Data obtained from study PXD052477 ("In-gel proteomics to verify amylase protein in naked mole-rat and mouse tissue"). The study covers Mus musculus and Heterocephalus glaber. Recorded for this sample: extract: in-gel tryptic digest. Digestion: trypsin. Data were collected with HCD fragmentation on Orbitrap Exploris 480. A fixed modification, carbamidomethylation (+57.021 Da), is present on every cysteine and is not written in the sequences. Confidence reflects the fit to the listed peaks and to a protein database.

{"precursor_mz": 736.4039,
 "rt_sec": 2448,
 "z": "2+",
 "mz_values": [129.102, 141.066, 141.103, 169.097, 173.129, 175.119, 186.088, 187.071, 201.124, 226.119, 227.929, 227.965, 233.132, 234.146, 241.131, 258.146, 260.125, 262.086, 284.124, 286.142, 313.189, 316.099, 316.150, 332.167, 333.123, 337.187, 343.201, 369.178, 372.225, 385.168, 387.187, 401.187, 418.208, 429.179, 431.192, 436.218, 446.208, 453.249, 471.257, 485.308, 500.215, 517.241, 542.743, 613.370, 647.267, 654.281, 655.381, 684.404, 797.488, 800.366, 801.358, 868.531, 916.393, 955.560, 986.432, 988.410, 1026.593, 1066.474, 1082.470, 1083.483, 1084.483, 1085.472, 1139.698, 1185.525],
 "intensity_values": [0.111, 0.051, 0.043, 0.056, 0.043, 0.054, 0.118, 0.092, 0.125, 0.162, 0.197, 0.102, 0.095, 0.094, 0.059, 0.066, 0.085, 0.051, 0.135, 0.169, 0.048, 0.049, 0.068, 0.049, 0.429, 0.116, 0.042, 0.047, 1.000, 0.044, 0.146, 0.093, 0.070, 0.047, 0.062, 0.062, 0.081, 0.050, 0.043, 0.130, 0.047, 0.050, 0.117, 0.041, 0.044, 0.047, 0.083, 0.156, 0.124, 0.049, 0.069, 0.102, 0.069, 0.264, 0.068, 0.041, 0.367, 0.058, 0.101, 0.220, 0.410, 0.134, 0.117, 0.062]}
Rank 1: ANM(ox)IASALAQIPQK
How sure: 99%
Modified residues: oxidation on M3; Elemental formula: C63H110N18O20S; Error: +4.6 ppm; Explained intensity: 48%; Bonds covered: 10 of 13; Precursor neutral mass: 1470.793 Da; Order taken from the database: A1-N2, P12-K14
Ions assigned:
| m/z | ion |
|---|---|
| 372.225 | y(3) |
| 333.123 | b(3) |
| 1026.593 | y(10) |
| 955.560 | y(9) |
| 226.119 | int PQ |
| 684.404 | y(6) |
| 485.308 | y(4) |
| 797.488 | y(7) |
| 186.088 | b(2) |
| 129.102 | y(1)-H2O |
| 868.531 | y(8) |
| 446.208 | b(4) |
| 258.146 | y(2)-NH3 |
| 262.086 | int NM(ox) |
| 453.249 | b(5)-CH4SO |
| 517.241 | b(5) |
| 332.167 | int M(ox)IA |
| 316.099 | b(3)-NH3 |
| 313.189 | int LAQ |
| 429.179 | b(4)-NH3 |
| 500.215 | b(5)-NH3 |
| 343.201 | int IASA |
| 613.370 | y(5) |